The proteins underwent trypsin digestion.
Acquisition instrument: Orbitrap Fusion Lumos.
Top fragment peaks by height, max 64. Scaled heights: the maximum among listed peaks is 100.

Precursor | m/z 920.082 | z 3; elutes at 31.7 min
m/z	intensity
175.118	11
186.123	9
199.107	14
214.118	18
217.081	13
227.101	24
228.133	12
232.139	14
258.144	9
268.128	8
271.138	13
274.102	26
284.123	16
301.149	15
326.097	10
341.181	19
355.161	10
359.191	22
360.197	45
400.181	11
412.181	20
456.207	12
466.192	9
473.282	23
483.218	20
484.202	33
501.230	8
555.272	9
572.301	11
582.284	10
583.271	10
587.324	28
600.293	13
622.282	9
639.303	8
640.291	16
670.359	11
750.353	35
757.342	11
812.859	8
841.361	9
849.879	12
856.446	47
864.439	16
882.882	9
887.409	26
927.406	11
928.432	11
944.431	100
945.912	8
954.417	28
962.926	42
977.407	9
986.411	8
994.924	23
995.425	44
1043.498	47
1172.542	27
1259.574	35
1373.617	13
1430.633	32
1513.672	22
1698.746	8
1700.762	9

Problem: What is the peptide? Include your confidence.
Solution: TDGLNVGLPEGQM[Oxidation]GNSEVGHM[Dioxidation]NLGAGR
Confidence: fairly high, 85%

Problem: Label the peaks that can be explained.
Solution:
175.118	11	y1
186.123	9	internal-NV-CO
199.107	14	internal-PE-CO
214.118	18	internal-NV
217.081	13	b2
227.101	24	internal-PE
228.133	12	internal-LN
232.139	14	y2
258.144	9	?
268.128	8	?
271.138	13	internal-NVG
274.102	26	b3
284.123	16	internal-PEG
301.149	15	?
326.097	10	?
341.181	19	?
355.161	10	?
359.191	22	?
360.197	45	y4
400.181	11	internal-DGLN
412.181	20	internal-PEGQ
456.207	12	?
466.192	9	?
473.282	23	y5
483.218	20	b5-H2O
484.202	33	b5-NH3
501.230	8	b5
555.272	9	?
572.301	11	a6
582.284	10	b6-H2O
583.271	10	b6-NH3
587.324	28	y6
600.293	13	b6
622.282	9	?
639.303	8	b7-H2O
640.291	16	b7-NH3
670.359	11	?
750.353	35	y7
757.342	11	?
812.859	8	?
841.361	9	?
849.879	12	?
856.446	47	?
864.439	16	?
882.882	9	?
887.409	26	y8
927.406	11	y9-NH3
928.432	11	?
944.431	100	y9
945.912	8	?
954.417	28	?
962.926	42	y19-CH4SO(2+)
977.407	9	?
986.411	8	y19-NH3(2+)
994.924	23	y19(2+)
995.425	44	y19(2+) iso1
1043.498	47	y10
1172.542	27	y11
1259.574	35	y12
1373.617	13	y13
1430.633	32	y14
1513.672	22	y15-CH4SO
1698.746	8	y17-CH4SO
1700.762	9	?

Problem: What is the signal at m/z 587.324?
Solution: The ion at m/z 587.324 is y6, corresponding to the last 6 residues (NLGAGR), charge 1+.

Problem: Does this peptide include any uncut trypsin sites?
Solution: None present.